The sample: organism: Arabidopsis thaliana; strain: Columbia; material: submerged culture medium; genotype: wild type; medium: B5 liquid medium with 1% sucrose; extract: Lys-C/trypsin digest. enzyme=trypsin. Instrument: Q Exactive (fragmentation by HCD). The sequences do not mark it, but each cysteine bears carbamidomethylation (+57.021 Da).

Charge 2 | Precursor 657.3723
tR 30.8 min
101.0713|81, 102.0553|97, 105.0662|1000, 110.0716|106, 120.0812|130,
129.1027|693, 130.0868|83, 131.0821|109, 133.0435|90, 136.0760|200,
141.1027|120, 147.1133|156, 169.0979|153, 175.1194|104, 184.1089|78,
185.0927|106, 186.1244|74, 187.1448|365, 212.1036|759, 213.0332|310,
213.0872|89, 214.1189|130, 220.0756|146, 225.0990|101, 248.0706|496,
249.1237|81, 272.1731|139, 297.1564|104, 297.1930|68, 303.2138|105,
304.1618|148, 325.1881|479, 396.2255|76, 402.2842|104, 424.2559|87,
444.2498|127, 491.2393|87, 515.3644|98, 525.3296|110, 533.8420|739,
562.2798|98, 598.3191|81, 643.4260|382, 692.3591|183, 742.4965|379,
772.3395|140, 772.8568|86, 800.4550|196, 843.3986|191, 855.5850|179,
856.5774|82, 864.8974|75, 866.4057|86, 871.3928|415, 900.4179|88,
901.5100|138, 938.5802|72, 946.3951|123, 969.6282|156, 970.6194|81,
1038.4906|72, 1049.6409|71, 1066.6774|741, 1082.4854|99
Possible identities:
1) SCPNLVQIVRK [0.99]
Modifications: only the fixed ones; Calculated mass: 1312.7285 Da; Mass error: +1.1 ppm; Intensity explained: 43%; Backbone bonds with an ion: 9 of 10; Observed mass: 1312.730 Da; Residues the ladder does not order: S1-C2
Peak annotations:
- imm. Q, 101.0713
- y1-H2O, 129.1027
- y1-NH3, 130.0868
- imm. C(cam), 133.0435
- y1, 147.1133
- a2, 220.0756
- b2, 248.0706
- y2, 303.2138
- internal PNL, 325.1881
- y3, 402.2842
- internal PNLV, 424.2559
- y4, 515.3644
- y9-NH3^2, 525.3296
- y9^2, 533.8420
- y5, 643.4260
- y6, 742.4965
- y7, 855.5850
- y8, 969.6282
- y9-NH3, 1049.6409
- y9, 1066.6774